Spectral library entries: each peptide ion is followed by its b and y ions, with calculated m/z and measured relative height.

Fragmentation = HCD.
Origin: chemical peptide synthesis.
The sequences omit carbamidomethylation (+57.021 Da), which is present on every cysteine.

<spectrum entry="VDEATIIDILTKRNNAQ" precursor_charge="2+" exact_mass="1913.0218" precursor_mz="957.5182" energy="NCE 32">
<mz>215.103 344.145 415.182 516.230 586.823 602.300 629.314 643.365 699.907 730.395 742.398 750.431 785.949 831.443 850.471 857.425 907.984 944.527 1057.611 1172.638 1285.722 1398.806 1499.854</mz>
<RelativeIntensity>0.177 0.265 0.177 0.323 0.088 0.353 0.235 0.177 0.206 0.323 0.088 0.235 0.118 0.647 0.177 0.147 0.059 0.618 0.441 0.971 1.000 0.294 0.088</RelativeIntensity>
<assignment>"b2" "b3" "b4" "b5" "y10^2" "y5" "b6" "y11^2" "y12^2" "y6" "b7" "y13^2" "y14^2" "y7" "y15^2" "b8" "y16^2" "y8" "y9" "y10" "y11" "y12" "y13"</assignment>
</spectrum>

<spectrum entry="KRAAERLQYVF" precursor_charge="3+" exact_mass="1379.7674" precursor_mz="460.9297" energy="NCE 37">
<mz>166.086 265.155 285.203 356.714 413.256 477.286 556.320 558.817 608.352 669.361 953.564</mz>
<RelativeIntensity>0.610 0.030 0.040 0.150 0.180 1.000 0.030 0.350 0.040 0.010 0.010</RelativeIntensity>
<assignment>"y1" "y2" "b2" "b6^2" "b7^2" "b8^2" "b5" "b9^2" "b10^2" "y5" "b8"</assignment>
</spectrum>

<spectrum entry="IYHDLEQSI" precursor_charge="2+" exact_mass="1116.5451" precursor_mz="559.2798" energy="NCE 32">
<mz>110.071 132.102 219.134 277.155 321.666 347.193 386.187 414.214 450.217 493.733 529.241 642.325 771.367 841.405 899.426 986.458</mz>
<RelativeIntensity>0.210 0.850 1.000 0.040 0.030 0.020 0.150 0.420 0.090 0.060 0.840 0.560 0.930 0.040 0.360 0.190</RelativeIntensity>
<assignment>"Imm-H" "y1" "y2" "b2" "b5^2" "y3" "b6^2" "b3" "b7^2" "b8^2" "b4" "b5" "b6" "y7" "b7" "b8"</assignment>
</spectrum>

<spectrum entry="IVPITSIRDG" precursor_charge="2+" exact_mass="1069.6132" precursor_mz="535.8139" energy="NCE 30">
<mz>213.160 429.738 460.251 479.272 547.283 648.331 761.415 858.468</mz>
<RelativeIntensity>0.140 1.000 0.020 0.020 0.070 0.530 0.090 0.400</RelativeIntensity>
<assignment>"b2" "y8^2" "y4" "y9^2" "y5" "y6" "y7" "y8"</assignment>
</spectrum>

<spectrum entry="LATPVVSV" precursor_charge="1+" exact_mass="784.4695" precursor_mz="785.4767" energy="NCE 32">
<mz>118.086 185.128 205.118 286.176 304.187 383.229 403.255 482.297 500.308 581.366 601.356 668.398</mz>
<RelativeIntensity>0.010 0.190 0.140 0.330 0.290 0.390 0.020 0.420 1.000 0.170 0.160 0.050</RelativeIntensity>
<assignment>"y1" "b2" "y2" "b3" "y3" "b4" "y4" "b5" "y5" "b6" "y6" "b7"</assignment>
</spectrum>

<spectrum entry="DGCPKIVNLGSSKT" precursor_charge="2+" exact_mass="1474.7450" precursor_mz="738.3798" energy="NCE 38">
<mz>120.066 173.056 248.160 333.086 335.193 385.697 422.225 430.139 442.718 479.246 523.814 558.234 572.340 592.330 652.356 671.318 680.866 706.373 770.387 805.441 884.429 918.525 997.514 1046.620 1054.535 1141.567 1143.673 1228.599</mz>
<RelativeIntensity>0.060 0.280 0.740 1.000 0.310 0.020 0.210 0.070 0.070 0.360 0.020 0.130 0.170 0.200 0.040 0.670 0.050 0.310 0.440 0.350 0.440 0.260 0.090 0.090 0.050 0.040 0.290 0.030</RelativeIntensity>
<assignment>"y1" "b2" "y2" "b3" "y3" "b7^2" "y4" "b4" "b8^2" "y5" "y10^2" "b5" "y11^2" "y6" "y12^2" "b6" "y13^2" "y7" "b7" "y8" "b8" "y9" "b9" "y10" "b10" "b11" "y11" "b12"</assignment>
</spectrum>

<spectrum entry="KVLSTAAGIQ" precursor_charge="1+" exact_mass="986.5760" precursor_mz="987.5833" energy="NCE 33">
<mz>147.076 228.171 260.160 317.182 341.255 388.219 428.287 459.256 529.334 560.304 600.372 647.336 671.409 728.430 760.420 841.514</mz>
<RelativeIntensity>0.280 0.050 0.110 0.050 0.230 0.060 0.150 0.060 0.210 0.050 0.520 0.040 0.590 0.750 0.040 1.000</RelativeIntensity>
<assignment>"y1" "b2" "y2" "y3" "b3" "y4" "b4" "y5" "b5" "y6" "b6" "y7" "b7" "b8" "y8" "b9"</assignment>
</spectrum>

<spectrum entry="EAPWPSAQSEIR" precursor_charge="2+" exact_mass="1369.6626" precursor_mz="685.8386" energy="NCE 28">
<mz>175.119 201.087 288.203 298.140 444.233 484.219 504.278 537.272 585.799 621.317 632.336 703.373 790.405 887.458 1073.537 1170.590</mz>
<RelativeIntensity>0.030 0.030 0.030 0.030 0.220 0.030 0.020 0.050 0.320 0.020 0.040 0.040 0.060 1.000 0.060 0.060</RelativeIntensity>
<assignment>"y1" "b2" "y2" "b3" "y8^2" "b4" "y4" "y9^2" "y10^2" "y11^2" "y5" "y6" "y7" "y8" "y9" "y10"</assignment>
</spectrum>

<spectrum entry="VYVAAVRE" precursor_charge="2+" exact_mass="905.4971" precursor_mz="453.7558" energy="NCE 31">
<mz>263.139 304.162 362.207 403.230 474.267 545.304 644.373 807.436</mz>
<RelativeIntensity>0.330 0.030 0.020 0.040 0.170 0.690 1.000 0.220</RelativeIntensity>
<assignment>"b2" "y2" "b3" "y3" "y4" "y5" "y6" "y7"</assignment>
</spectrum>

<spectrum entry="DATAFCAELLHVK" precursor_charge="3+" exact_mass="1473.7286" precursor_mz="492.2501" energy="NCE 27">
<mz>147.113 187.071 192.124 246.181 248.666 288.119 305.208 359.156 369.729 383.240 405.248 485.263 496.324 506.225 558.797 594.316 609.408 644.840 666.255 738.451 809.488 969.519 1116.587</mz>
<RelativeIntensity>0.150 0.510 0.010 0.170 0.030 0.130 0.060 0.030 0.020 0.320 0.040 0.480 0.380 0.030 1.000 0.460 0.460 0.640 0.010 0.440 0.670 0.430 0.180</RelativeIntensity>
<assignment>"y1" "b2" "y3^2" "y2" "y4^2" "b3" "y5^2" "b4" "y6^2" "y3" "y7^2" "y8^2" "y4" "b5" "y9^2" "y10^2" "y5" "y11^2" "b6" "y6" "y7" "y8" "y9"</assignment>
</spectrum>

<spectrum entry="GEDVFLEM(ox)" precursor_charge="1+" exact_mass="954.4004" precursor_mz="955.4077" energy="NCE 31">
<mz>166.053 187.071 295.096 302.098 401.167 408.180 548.235 555.248 661.319 790.362</mz>
<RelativeIntensity>0.928 0.124 0.752 1.000 0.516 0.587 0.371 0.381 0.124 0.062</RelativeIntensity>
<assignment>"y1" "b2" "y2" "b3" "b4" "y3" "b5" "y4" "b6" "b7"</assignment>
</spectrum>

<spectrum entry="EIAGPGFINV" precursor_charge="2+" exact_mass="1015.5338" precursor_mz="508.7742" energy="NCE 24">
<mz>118.086 232.129 243.134 314.171 345.213 525.267 646.356 672.335 703.377 774.414 785.419 899.462</mz>
<RelativeIntensity>0.290 0.980 0.140 0.060 0.210 0.090 0.220 1.000 0.170 0.230 0.610 0.250</RelativeIntensity>
<assignment>"y1" "y2" "b2" "b3" "y3" "b6" "y6" "b7" "y7" "y8" "b8" "b9"</assignment>
</spectrum>

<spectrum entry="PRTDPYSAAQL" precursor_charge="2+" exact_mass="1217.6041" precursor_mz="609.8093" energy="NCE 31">
<mz>132.102 254.161 260.160 331.198 365.680 409.196 444.714 470.236 480.233 544.262 567.289 730.352 817.384 888.421 959.458 1087.517</mz>
<RelativeIntensity>0.130 0.060 0.200 0.050 0.060 0.340 0.300 0.690 0.180 0.070 0.110 0.340 0.350 0.880 1.000 0.210</RelativeIntensity>
<assignment>"y1" "b2" "y2" "y3" "b6^2" "b7^2" "b8^2" "b4" "b9^2" "b10^2" "b5" "b6" "b7" "b8" "b9" "b10"</assignment>
</spectrum>